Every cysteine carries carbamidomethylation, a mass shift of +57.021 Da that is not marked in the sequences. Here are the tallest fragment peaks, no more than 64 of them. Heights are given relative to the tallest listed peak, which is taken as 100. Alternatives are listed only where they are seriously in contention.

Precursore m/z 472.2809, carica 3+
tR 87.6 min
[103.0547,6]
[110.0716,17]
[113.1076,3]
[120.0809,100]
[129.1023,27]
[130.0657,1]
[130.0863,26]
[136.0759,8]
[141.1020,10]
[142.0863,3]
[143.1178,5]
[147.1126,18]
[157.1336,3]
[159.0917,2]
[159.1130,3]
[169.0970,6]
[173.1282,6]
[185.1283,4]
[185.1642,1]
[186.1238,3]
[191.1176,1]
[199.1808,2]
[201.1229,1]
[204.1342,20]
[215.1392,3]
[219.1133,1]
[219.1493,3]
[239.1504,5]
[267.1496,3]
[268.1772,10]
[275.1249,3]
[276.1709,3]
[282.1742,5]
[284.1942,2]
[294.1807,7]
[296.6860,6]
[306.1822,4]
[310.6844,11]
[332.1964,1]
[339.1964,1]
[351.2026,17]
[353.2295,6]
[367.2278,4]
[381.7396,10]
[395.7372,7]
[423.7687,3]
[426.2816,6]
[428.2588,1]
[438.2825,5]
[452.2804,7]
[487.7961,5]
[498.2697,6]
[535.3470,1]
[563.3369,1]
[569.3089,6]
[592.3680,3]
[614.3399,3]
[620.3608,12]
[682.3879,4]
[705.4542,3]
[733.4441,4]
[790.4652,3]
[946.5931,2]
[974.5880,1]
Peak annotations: none
Candidate: no peptide assigned

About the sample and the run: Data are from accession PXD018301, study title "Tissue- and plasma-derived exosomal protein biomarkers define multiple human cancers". Species in the dataset: Homo sapiens and Mus musculus. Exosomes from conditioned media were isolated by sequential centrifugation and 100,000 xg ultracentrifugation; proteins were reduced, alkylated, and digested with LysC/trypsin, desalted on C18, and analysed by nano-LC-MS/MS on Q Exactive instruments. Conditions of this sample: strain: Pan02 (pancreatic cancer cell line); material: exosomes from cell culture supernatant; extract: sequential ultracentrifugation, tryptic digest. Proteins were subjected to digestion with trypsin. Which fragmentation method? HCD.